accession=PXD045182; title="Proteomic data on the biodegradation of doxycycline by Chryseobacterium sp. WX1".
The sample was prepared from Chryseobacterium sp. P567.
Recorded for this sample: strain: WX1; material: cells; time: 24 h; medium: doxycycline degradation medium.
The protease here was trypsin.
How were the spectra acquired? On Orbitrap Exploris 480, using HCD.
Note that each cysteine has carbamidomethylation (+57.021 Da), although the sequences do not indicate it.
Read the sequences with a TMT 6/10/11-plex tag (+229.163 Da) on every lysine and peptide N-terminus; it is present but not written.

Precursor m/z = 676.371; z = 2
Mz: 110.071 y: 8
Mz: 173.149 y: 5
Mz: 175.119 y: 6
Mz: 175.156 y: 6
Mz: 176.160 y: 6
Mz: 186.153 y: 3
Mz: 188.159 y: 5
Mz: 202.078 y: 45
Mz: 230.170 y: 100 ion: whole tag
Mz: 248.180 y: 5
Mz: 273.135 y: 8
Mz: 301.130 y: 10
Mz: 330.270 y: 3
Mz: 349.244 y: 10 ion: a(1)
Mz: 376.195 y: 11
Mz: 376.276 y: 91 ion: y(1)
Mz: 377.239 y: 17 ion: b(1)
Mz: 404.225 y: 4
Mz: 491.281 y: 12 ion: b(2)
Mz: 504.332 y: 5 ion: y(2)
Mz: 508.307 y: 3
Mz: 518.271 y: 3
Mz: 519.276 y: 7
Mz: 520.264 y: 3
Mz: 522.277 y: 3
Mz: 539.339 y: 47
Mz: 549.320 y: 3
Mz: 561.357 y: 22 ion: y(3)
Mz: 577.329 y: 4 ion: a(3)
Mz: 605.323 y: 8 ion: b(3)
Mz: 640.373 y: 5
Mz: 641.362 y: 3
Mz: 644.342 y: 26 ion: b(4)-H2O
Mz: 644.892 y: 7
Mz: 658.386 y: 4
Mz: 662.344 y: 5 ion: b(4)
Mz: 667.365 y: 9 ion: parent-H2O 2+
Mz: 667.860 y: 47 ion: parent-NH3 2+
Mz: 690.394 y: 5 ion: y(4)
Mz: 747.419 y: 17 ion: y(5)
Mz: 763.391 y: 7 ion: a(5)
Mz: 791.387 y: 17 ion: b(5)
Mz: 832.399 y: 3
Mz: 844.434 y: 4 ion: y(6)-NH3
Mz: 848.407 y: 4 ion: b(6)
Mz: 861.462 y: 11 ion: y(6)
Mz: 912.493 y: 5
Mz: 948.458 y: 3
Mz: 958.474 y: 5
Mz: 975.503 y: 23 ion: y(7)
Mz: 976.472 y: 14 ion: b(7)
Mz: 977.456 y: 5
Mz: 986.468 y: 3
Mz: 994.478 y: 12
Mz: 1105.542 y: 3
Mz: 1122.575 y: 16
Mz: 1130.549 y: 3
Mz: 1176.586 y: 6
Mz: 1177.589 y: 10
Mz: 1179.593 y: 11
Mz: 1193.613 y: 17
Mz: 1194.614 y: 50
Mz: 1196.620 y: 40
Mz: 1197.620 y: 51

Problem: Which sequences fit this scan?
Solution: FNNGEGQK
Estimated probability: 99%

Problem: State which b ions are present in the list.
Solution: b1, b2, b3, b4, b5, b6 and b7.

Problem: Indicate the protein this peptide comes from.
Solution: Type VI secretion system needle protein Hcp (EU348_11755, A0A411DN77, Chryseobacterium indologenes), residues 12 to 19 (other genes whose proteins hold it: 6).

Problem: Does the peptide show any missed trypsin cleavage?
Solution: The peptide contains none.